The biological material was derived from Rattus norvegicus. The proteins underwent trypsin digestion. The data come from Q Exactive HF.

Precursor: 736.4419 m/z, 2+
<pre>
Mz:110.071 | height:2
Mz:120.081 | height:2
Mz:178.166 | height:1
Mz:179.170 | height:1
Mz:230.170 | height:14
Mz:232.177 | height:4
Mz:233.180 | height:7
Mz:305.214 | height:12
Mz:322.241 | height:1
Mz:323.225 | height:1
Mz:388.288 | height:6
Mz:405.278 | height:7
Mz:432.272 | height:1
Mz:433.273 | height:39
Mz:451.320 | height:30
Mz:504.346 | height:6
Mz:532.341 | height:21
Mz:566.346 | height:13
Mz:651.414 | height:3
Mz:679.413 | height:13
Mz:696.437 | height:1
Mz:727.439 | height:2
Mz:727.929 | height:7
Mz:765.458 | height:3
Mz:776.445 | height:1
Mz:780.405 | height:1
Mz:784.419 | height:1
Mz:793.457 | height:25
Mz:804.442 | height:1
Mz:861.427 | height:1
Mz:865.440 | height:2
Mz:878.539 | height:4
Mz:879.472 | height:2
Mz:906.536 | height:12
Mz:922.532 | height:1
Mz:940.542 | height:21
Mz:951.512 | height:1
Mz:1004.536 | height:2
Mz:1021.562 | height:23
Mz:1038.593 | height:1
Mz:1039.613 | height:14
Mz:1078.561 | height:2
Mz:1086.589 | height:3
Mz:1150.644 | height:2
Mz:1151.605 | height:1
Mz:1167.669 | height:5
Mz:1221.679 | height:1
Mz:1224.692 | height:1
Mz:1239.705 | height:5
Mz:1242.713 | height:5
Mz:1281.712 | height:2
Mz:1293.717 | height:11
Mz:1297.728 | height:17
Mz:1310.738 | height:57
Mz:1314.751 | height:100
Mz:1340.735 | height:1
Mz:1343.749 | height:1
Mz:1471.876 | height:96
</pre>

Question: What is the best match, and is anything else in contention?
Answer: [TMTpro]-QVFNLDK[TMTpro]
Confidence: 0.99

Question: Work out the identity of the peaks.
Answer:
| m/z | ion |
|---|---|
| 1471.876 | p |
| 433.273 | b1 |
| 451.320 | y1 |
| 793.457 | b4 |
| 1021.562 | b6 |
| 532.341 | b2 |
| 940.542 | y5 |
| 1039.613 | y6 |
| 566.346 | y2 |
| 679.413 | b3 |
| 906.536 | b5 |
| 305.214 | whole tag |
| 405.278 | a1 |
| 727.929 | p-NH3^2 |
| 504.346 | a2 |
| 878.539 | a5 |
| 765.458 | a4 |
| 651.414 | a3 |
| 727.439 | p-H2O^2 |
| 1004.536 | b6-NH3 |
| 120.081 | F immonium |
| 776.445 | y4-NH3 |
| 922.532 | y5-H2O |

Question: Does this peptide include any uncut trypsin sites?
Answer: No missed cleavages.

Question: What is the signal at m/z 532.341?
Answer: For m/z 532.341, the assignment is b2: the first 2 residues (QV), charge 1+.

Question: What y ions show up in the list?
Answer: y1, y2, y5 and y6.